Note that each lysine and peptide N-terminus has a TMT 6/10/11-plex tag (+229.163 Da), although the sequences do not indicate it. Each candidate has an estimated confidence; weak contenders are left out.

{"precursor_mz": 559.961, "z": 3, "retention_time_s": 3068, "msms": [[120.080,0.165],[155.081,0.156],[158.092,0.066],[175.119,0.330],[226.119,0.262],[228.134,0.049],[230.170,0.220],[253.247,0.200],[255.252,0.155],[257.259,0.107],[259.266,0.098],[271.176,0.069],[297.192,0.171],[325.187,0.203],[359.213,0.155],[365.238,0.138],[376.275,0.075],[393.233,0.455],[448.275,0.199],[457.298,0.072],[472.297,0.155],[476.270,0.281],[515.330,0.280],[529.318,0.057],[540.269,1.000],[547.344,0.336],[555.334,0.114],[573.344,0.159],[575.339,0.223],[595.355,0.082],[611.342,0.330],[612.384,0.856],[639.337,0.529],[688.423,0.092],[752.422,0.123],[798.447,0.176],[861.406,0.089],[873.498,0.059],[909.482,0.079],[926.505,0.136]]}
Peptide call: unassigned
Precursor neutral mass: 1676.861 Da

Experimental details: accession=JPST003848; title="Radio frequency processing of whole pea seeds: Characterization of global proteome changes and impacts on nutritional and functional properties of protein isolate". The sample derives from Lathyrus oleraceus subsp. oleraceus. Sample conditions: material: seed protein isolate. Proteolysis was carried out with trypsin. MS used: Q Exactive.